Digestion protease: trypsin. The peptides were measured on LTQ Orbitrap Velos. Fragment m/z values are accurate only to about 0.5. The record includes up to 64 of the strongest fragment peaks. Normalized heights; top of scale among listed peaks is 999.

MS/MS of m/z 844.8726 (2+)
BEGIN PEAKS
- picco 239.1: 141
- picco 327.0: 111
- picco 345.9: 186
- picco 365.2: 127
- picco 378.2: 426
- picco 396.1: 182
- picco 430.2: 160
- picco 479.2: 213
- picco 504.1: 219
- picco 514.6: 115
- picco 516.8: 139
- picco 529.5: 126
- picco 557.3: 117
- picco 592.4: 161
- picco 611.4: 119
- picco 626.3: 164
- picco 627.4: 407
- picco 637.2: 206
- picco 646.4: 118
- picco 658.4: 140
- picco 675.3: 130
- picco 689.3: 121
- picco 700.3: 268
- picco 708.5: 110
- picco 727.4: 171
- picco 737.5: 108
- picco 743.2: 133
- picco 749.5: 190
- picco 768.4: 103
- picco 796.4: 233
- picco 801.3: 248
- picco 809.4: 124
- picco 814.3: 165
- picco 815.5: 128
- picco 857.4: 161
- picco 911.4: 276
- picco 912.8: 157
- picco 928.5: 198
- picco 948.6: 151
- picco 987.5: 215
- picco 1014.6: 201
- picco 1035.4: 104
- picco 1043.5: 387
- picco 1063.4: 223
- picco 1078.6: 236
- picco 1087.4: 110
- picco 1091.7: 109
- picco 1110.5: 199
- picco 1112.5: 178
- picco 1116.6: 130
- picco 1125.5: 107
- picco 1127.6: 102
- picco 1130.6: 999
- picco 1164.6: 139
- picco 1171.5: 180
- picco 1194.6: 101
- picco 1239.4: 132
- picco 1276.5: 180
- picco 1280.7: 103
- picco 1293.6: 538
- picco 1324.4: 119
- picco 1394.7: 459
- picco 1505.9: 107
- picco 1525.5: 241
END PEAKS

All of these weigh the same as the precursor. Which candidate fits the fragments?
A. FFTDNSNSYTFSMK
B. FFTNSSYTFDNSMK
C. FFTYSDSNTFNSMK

Option: C; peptide: FFTYSDSNTFNSMK.

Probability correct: 0.98
Annotated peaks: 365.2: y3+ | 378.2: b3-H2O+ | 396.1: b3+ | 479.2: y4+ | 626.3: y5+ | 646.4: b5+ | 727.4: y6+ | 911.4: y8-NH3+ | 928.5: y8+ | 1043.5: y9+ | 1063.4: b9+ | 1112.5: y10-H2O+ | 1130.6: y10+ | 1293.6: y11+ | 1394.7: y12+